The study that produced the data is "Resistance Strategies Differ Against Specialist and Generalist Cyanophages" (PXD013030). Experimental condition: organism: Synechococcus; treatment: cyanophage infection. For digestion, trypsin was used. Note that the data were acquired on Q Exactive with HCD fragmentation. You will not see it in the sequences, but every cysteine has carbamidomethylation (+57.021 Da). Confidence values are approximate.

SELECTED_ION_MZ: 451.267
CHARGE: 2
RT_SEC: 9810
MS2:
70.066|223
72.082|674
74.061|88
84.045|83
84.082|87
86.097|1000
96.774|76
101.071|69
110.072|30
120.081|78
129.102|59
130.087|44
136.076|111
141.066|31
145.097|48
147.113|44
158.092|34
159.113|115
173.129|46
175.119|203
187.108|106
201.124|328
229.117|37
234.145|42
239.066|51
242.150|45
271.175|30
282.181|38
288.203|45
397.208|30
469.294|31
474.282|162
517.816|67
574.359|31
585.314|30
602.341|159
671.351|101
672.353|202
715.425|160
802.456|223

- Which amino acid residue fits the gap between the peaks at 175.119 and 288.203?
  The difference is 113.084, which corresponds to leucine or isoleucine (L/I), residue mass 113.084.

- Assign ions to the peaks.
  Imm-V at 72.082, Imm-Q-17 at 84.045, Imm-L/I at 86.097, Imm-Q at 101.071, y1-17 at 158.092, a2 at 159.113, internal-SL-28 at 173.129, y1 at 175.119, b2 at 187.108, internal-SL at 201.124, internal-LQ at 242.150, y2-17 at 271.175, b3-18 at 282.181, y2 at 288.203, y3 at 474.282, y4-17 at 585.314, y4 at 602.341, y5 at 715.425, y6 at 802.456

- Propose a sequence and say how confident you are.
  #1 VSLQWLR - 0.99

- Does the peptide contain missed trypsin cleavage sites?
  It has none.